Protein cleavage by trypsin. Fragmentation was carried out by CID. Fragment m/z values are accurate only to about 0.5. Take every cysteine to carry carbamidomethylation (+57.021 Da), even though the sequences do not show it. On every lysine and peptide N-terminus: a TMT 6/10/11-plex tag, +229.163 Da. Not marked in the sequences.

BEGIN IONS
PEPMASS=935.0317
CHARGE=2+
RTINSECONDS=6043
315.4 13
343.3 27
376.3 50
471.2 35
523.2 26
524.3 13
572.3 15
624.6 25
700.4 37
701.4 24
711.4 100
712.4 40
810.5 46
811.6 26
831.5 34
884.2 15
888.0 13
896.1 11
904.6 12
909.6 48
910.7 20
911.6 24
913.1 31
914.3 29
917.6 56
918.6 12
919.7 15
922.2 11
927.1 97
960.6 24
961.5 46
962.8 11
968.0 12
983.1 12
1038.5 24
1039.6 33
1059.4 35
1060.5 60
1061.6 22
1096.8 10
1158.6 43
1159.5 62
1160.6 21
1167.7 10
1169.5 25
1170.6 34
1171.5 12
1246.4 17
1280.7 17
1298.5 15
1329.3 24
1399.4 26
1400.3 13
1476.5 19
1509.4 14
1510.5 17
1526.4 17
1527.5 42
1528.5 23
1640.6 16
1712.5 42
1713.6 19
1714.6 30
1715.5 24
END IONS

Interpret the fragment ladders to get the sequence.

Given a precursor m/z of 935.0317 and a charge of 2+, the neutral mass equals 1868.049 Da.

Start at 19.018 (water plus a proton) and follow the y series from the C-terminus:
y1 376.3: +357.3 = K(+229.16)
y2 523.2: +146.9 = F
y4 711.4: +188.2 = a mass that would fit G + M, or S + T
y5 810.5: +99.1 = V
y6 909.6: +99.1 = V
y7 1038.5: +128.9 = E
y8 1169.5: +131.0 = M
Final y -> MH+: 699.6 = a mass that would fit K(+229.16) + L/I, after taking off the terminal +229.16

b ions read from the N-terminal end; the starting point is a proton (1.007):
b1 343.3: +342.3 = L/I with the terminal +229.16
b2 471.2: +127.9 = Q
b3 572.3: +101.1 = T
b4 700.4: +128.1 = Q
b5 831.5: +131.1 = M
b6 960.6: +129.1 = E
b7 1059.4: +98.8 = V
b8 1158.6: +99.2 = V

The steps fix LQTQMEVV[188.2]FK, where a mass stands for residues that they leave open. L is written for L/I.

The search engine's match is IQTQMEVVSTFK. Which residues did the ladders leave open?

ST weighs 188.080, for the gap of 188.2.
Total: 1868.048 Da calculated, 1868.049 Da from the precursor.

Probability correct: 99%
Fragment ions:
343.3  b(1)
376.3  y(1)
471.2  b(2)
523.2  y(2)
572.3  b(3)
700.4  b(4)
711.4  y(4)
712.4  y(4) iso1
810.5  y(5)
811.6  y(5) iso1
831.5  b(5)
909.6  y(6)
910.7  y(6) iso1
960.6  b(6)
1038.5  y(7)
1059.4  b(7)
1158.6  b(8)
1169.5  y(8)
1280.7  y(9)-17